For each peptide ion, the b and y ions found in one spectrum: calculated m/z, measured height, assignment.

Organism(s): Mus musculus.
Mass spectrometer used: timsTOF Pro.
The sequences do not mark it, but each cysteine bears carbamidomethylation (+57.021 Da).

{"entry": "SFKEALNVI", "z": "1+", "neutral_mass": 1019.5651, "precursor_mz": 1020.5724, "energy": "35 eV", "mz_array": [676.366, 790.409, 563.282, 889.478, 658.377], "intensity_array": [100, 65, 47, 44, 31], "label": ["b6", "b7", "b5", "b8", "y6"]}

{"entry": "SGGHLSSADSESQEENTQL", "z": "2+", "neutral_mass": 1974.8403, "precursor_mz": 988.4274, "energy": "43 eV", "mz_array": [475.251, 812.353, 626.289, 1028.428, 361.208, 733.336, 452.225, 339.141, 1077.469, 948.427, 861.395, 604.294, 697.326, 899.385, 539.257], "intensity_array": [100, 95, 94, 76, 75, 62, 55, 52, 51, 48, 45, 42, 37, 26, 20], "label": ["y4", "b9", "b7", "b11", "y3", "y6", "b5", "b4", "y9", "y8", "y7", "y5", "b8", "b10", "b6"]}

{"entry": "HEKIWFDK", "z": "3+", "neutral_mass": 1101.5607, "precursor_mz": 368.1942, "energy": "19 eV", "mz_array": [347.687, 595.287, 483.258, 694.367, 478.735, 421.221, 508.288, 395.204, 409.208, 298.147, 708.372], "intensity_array": [100, 92, 83, 76, 74, 71, 69, 68, 65, 54, 31], "label": ["b5^2+", "y4", "y7^2+", "b5", "b7^2+", "b6^2+", "b4", "b3", "y3", "y4^2+", "y5"]}

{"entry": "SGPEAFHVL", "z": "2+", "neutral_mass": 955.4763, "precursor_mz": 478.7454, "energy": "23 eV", "mz_array": [371.156, 368.229, 586.335, 812.430, 715.377, 515.298, 442.193, 869.452, 589.262, 726.321], "intensity_array": [100, 92, 92, 73, 63, 60, 39, 30, 24, 15], "label": ["b4", "y3", "y5", "y7", "y6", "y4", "b5", "y8", "b6", "b7"]}

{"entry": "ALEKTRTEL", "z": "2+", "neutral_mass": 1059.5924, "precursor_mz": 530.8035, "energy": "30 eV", "mz_array": [619.341, 518.293, 800.462, 747.436, 876.479, 989.563, 929.505], "intensity_array": [100, 44, 36, 34, 31, 21, 6], "label": ["y5", "y4", "b7", "y6", "y7", "y8", "b8"]}

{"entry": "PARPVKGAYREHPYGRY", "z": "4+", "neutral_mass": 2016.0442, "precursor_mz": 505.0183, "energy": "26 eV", "mz_array": [328.164, 395.204, 521.319, 684.826, 681.873, 325.211, 613.344, 649.414, 748.873, 846.934, 655.320, 558.267, 656.315], "intensity_array": [100, 79, 61, 50, 45, 45, 39, 30, 27, 26, 21, 19, 9], "label": ["y5^2+", "y3", "b5", "y11^2+", "b12^2+", "b6^2+", "b11^2+", "b6", "y12^2+", "y14^2+", "y5", "y4", "y10^2+"]}

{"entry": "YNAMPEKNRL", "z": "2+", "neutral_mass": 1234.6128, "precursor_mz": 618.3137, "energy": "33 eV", "mz_array": [756.436, 958.514, 887.477, 349.151, 1072.557, 530.341, 659.383, 402.246, 706.286], "intensity_array": [100, 34, 32, 24, 21, 18, 18, 18, 10], "label": ["y6", "y8", "y7", "b3", "y9", "y4", "y5", "y3", "b6"]}

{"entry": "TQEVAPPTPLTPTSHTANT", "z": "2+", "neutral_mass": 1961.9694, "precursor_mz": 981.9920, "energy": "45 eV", "mz_array": [626.314, 828.385, 529.262, 359.156, 824.415, 458.225, 406.193, 929.432, 1034.552], "intensity_array": [100, 78, 73, 66, 63, 58, 49, 40, 27], "label": ["b6", "y8", "b5", "b3", "b8", "b4", "y4", "y9", "b10"]}

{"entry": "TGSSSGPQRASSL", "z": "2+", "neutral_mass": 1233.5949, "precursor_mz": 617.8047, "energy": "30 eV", "mz_array": [902.469, 306.166, 989.501, 815.437, 929.444, 702.305, 858.406, 758.416, 1016.476], "intensity_array": [100, 87, 85, 53, 49, 44, 33, 28, 13], "label": ["y9", "y3", "y10", "y8", "b10", "b8", "b9", "y7", "b11"]}

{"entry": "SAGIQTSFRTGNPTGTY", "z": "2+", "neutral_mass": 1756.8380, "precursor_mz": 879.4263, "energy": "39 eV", "mz_array": [538.251, 652.294, 709.315, 457.241, 329.182, 558.288, 810.363, 966.464, 645.320, 948.490], "intensity_array": [100, 70, 68, 57, 44, 42, 39, 38, 38, 9], "label": ["y5", "y6", "y7", "b5", "b4", "b6", "y8", "y9", "b7", "b9"]}

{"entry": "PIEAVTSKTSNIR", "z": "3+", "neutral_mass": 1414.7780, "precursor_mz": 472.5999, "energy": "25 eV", "mz_array": [590.326, 603.328, 659.870, 489.278, 403.230, 906.500, 510.292, 718.421, 503.288, 411.224, 538.807, 453.754, 805.453, 359.714, 464.261, 340.187, 826.467, 402.246, 611.340, 1005.569, 698.372], "intensity_array": [100, 88, 45, 39, 36, 36, 34, 34, 29, 27, 26, 23, 23, 22, 21, 19, 17, 16, 15, 9, 6], "label": ["y5", "y11^2+", "y12^2+", "y4", "y7^2+", "y8", "b5", "y6", "y9^2+", "b4", "y10^2+", "y8^2+", "y7", "y6^2+", "b9^2+", "b3", "b8", "y3", "b6", "y9", "b7"]}

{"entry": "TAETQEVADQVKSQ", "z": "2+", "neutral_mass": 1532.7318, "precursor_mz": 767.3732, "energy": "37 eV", "mz_array": [461.272, 589.330, 759.352, 660.284, 362.203, 775.394, 1003.505, 874.463, 704.357], "intensity_array": [100, 91, 80, 63, 61, 52, 43, 32, 11], "label": ["y4", "y5", "b7", "b6", "y3", "y7", "y9", "y8", "y6"]}

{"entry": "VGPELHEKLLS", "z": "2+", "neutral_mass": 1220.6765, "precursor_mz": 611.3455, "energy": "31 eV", "mz_array": [496.277, 589.356, 968.541, 383.193, 762.378, 633.336, 726.414, 1003.557, 460.313, 839.499, 1065.594], "intensity_array": [100, 95, 71, 70, 69, 67, 56, 51, 43, 35, 24], "label": ["b5", "y5", "y8", "b4", "b7", "b6", "y6", "b9", "y4", "y7", "y9"]}